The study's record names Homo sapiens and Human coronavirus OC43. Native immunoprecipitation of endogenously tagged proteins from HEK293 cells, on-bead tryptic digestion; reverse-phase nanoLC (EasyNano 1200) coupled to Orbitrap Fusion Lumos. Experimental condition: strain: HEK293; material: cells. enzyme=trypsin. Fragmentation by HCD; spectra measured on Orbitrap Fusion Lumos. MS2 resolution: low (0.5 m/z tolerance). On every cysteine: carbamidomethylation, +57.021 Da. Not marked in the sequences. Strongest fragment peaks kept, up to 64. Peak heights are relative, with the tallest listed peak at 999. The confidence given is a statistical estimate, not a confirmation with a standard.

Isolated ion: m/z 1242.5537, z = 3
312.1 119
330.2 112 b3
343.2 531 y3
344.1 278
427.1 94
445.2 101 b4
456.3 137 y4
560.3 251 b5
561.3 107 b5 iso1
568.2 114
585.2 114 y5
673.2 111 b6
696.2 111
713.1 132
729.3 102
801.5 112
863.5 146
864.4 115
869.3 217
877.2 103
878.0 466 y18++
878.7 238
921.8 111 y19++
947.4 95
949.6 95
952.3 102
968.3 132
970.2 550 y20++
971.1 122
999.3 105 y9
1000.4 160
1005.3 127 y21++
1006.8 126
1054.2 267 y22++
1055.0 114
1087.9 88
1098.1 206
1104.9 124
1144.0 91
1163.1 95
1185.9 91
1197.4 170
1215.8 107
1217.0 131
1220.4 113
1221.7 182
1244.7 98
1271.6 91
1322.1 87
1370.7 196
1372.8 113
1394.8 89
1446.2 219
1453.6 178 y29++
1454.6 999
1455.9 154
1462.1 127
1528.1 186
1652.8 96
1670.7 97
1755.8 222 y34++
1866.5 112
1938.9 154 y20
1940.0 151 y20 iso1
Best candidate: DTLDDLFPNEDEQSPAPSPGGGDVSGQ(deam)HGGYEIPAR
Assignment confidence: doubtful
Alternatives: none close
Precursor neutral mass: 3724.639 Da